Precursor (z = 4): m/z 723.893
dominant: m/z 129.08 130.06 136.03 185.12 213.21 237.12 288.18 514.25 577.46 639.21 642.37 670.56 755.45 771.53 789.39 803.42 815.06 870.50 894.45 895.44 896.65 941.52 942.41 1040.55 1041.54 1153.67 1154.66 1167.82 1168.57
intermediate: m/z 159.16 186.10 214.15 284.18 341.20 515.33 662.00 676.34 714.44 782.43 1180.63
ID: VLAFKPTGWTYSDSSVLVADIKPEIR (prob. 99%)
Bond coverage: 14 of 25
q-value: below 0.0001
Order not fixed by the main ion series: V1-L2, F4-K5, P6-Y11, D13-S14, S15-V16, P23-E24, I25-R26
Peak assignments:
- a2, 185.12
- immonium Y, 136.03
- y8, 941.52
- y15^2+, 815.06
- y4, 514.25
- y8 isotope, 942.41
- b2, 213.21
- y9, 1040.55
- y10, 1153.67
- y10^2+, 577.46
- y2, 288.18
- y6, 755.45
- y9 isotope, 1041.54
- y7, 870.50
- y10 isotope, 1154.66
- y14^2+, 771.53
- y21^2+, 1167.82
- y5, 642.37
- y12^2+, 670.56
- y24^3+, 894.45
- immonium W, 159.16
- y4 isotope, 515.33
- b12^2+, 676.34
- b3, 284.18

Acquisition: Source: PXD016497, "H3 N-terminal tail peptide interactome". The sample was sourced from Xenopus laevis. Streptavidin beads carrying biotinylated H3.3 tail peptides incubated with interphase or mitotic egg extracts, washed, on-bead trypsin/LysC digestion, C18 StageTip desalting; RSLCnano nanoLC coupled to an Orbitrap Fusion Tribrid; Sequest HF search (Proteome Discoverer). Conditions of this sample: material: egg extract; extract: biotinylated H3.3 N-terminal tail peptide pull-down, streptavidin beads. Digestion protease: trypsin. These are HCD spectra. Fragment m/z values are accurate only to about 0.5.